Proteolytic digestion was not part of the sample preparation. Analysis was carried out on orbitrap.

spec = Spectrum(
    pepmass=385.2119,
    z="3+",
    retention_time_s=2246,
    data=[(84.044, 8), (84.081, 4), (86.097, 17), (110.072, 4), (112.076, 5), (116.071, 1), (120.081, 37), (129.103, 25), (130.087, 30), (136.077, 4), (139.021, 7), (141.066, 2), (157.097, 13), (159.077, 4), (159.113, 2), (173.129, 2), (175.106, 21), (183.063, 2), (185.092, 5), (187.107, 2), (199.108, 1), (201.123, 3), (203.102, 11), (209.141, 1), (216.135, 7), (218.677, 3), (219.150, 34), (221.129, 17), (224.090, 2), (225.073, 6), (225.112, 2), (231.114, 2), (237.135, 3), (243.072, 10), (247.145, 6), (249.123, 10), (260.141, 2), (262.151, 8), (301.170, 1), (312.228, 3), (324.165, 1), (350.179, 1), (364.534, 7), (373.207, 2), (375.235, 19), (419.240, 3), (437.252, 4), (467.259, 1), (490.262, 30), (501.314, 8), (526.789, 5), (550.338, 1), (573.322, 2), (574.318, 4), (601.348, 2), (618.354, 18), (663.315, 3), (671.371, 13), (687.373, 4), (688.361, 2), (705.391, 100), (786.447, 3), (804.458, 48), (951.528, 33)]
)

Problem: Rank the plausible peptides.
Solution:
1. TTFVSKDISR - 0.99

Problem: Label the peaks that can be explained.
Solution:
705.391: y6
804.458: y7
120.081: immonium F
219.150: internal-FV-CO
951.528: y8
490.262: y4
175.106: a2
375.235: y3
618.354: y5
221.129: internal-TF-CO
86.097: immonium L/I
203.102: b2
249.123: internal-TF
262.151: y2
216.135: internal-SK
247.145: internal-FV
526.789: y9^2
185.092: b2-H2O
84.081: immonium K-NH3
687.373: y6-H2O
786.447: y7-H2O
201.123: internal-IS
173.129: internal-IS-CO
159.113: internal-VS-CO
187.107: internal-VS
688.361: y6-NH3
231.114: internal-TF-H2O
301.170: y5-NH3^2
467.259: y8-H2O^2

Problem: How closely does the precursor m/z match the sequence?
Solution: Error 0.0 ppm vs. calculated m/z 385.2119.

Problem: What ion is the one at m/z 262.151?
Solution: m/z 262.151 is labelled y2, which refers to the last 2 residues (SR), charge 1+.

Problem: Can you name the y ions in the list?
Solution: y2, y3, y4, y5, y6, y7, y8 and y9.

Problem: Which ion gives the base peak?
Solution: m/z 705.391 is y6: the last 6 residues (SKDISR), charge 1+.